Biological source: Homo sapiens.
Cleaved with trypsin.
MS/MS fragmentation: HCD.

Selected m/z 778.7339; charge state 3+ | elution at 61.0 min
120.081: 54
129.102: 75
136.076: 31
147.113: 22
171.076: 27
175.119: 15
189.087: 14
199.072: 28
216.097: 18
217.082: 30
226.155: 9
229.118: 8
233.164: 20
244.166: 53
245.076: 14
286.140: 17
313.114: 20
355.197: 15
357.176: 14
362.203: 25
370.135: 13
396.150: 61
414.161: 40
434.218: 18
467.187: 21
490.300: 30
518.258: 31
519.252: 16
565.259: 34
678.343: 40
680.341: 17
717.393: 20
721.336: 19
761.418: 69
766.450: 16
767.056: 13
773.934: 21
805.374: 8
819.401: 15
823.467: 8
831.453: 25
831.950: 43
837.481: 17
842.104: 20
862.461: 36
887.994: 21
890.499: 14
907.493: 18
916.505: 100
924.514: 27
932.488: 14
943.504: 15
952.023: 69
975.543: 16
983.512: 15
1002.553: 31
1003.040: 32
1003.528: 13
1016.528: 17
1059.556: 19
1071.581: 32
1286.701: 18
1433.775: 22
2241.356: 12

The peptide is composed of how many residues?
Its length is 21 residues.

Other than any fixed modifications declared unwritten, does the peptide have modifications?
No.

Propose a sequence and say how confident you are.
ESNTAGIDIFSKFSAYIKNTK
Estimated confidence: almost certain

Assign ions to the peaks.
ion	m/z
y1+	147.113
y3+	362.203
y4+	490.300
y6+	766.450
y7+	837.481
y8+	924.514
y9+	1071.581
y11+	1286.701
y12+	1433.775
y12++	717.393
y13++	773.934
y14++	831.453
y15++	887.994
y16++	916.505
y17++	952.023
y18++	1002.553
y19++	1059.556
b2+	217.082
y1-H2O+	129.102
y8-NH3+	907.493
y17-NH3++	943.504
b2-H2O+	199.072
b3-H2O+	313.114
b4-H2O+	414.161
a2+	189.087
int NT	216.097
int ID	229.118
int GID	286.140
int AGID	357.176
immonium F	120.081
immonium Y	136.076
y14++ iso1	831.950

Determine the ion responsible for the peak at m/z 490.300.
The peak at m/z 490.300 is assigned to y4+, which represents the last 4 residues (KNTK), charge 1+.